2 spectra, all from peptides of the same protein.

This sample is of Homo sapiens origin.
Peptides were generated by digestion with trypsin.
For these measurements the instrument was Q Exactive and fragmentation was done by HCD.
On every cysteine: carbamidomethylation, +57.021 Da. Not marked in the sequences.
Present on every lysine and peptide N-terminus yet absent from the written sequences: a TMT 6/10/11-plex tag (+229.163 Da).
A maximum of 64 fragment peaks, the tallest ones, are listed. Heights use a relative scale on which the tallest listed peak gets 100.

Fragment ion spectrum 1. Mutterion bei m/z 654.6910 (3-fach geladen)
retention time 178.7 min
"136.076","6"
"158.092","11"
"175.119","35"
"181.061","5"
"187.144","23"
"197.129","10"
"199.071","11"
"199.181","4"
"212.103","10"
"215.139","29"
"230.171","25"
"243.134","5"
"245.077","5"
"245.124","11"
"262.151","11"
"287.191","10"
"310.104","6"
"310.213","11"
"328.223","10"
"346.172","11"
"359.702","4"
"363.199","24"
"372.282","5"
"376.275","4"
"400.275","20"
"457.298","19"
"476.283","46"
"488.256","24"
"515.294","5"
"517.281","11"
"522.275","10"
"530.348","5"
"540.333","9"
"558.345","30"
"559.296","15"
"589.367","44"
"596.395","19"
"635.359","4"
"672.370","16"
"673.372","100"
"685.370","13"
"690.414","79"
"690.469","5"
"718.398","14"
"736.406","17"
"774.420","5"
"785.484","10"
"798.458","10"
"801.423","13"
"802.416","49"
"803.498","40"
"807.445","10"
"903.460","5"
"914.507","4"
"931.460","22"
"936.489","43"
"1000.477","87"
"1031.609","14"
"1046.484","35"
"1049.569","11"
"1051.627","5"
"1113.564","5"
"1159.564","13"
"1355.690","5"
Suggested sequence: GLGTDEES[Formyl]ILTLLTSR (fairly confident)
Identified fragments: 175.119 y1, 262.151 y2, 363.199 y3, 476.283 y4, 589.367 y5, 690.414 y6, 803.498 y7, 1031.609 y9, 559.296 y15³⁺, 287.191 b1, 400.275 b2, 457.298 b3, 558.345 b4, 673.372 b5, 802.416 b6, 931.460 b7, 1046.484 b8, 1159.564 b9, 158.092 y1-NH3, 245.124 y2-NH3, 346.172 y3-NH3, 785.484 y7-H2O, 540.333 b4-H2O, 1355.690 b11-H2O, 372.282 a2, 530.348 a4, 774.420 a6, 903.460 a7, 187.144 internal LT-CO, 197.129 internal LT-H2O, 215.139 internal LT, 245.077 internal DE, 310.213 internal ILT-H2O, 328.223 internal ILT, 230.171 tag ion

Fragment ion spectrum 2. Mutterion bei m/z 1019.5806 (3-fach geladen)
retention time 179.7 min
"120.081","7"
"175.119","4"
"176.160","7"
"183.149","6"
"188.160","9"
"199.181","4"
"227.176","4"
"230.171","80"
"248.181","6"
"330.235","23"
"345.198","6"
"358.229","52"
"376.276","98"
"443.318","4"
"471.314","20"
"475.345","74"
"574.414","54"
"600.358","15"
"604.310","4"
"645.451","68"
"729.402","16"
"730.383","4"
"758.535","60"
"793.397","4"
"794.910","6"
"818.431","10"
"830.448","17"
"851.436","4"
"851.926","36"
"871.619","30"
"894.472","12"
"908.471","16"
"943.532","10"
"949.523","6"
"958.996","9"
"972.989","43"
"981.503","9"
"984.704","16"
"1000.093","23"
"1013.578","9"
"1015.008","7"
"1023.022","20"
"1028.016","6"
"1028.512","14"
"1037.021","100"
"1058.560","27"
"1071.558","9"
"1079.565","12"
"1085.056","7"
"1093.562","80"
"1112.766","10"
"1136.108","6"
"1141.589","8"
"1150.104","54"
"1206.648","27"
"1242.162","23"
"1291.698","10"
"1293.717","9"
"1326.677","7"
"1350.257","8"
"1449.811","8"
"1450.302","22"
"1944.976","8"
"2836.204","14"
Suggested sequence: QIEETIDRETSGNLEQLLLAVVK (confident)
Identified fragments: 376.276 y1, 475.345 y2, 574.414 y3, 645.451 y4, 758.535 y5, 871.619 y6, 984.704 y7, 1112.766 y8, 1000.093 y16²⁺, 1293.717 y21²⁺, 1350.257 y22²⁺, 358.229 b1, 471.314 b2, 600.358 b3, 729.402 b4, 830.448 b5, 943.532 b6, 1058.560 b7, 794.910 b12²⁺, 851.926 b13²⁺, 908.471 b14²⁺, 1944.976 b15, 972.989 b15²⁺, 1037.021 b16²⁺, 1093.562 b17²⁺, 1150.104 b18²⁺, 1206.648 b19²⁺, 1242.162 b20²⁺, 1291.698 b21²⁺, 1326.677 b9-NH3, 1028.016 b16-H2O²⁺, 1028.512 b16-NH3²⁺, 1085.056 b17-NH3²⁺, 1141.589 b18-NH3²⁺, 330.235 a1, 443.318 a2, 1013.578 parent-H2O³⁺, 199.181 internal LL-CO, 227.176 internal LL, 230.171 tag ion

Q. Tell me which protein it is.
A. Annexin A5 (ANXA5, P08758).

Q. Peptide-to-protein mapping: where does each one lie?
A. GLGTDEESILTLLTSR (30-45), QIEETIDRETSGNLEQLLLAVVK (220-242).

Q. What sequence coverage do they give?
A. 39 of 320 residues, which is 12%.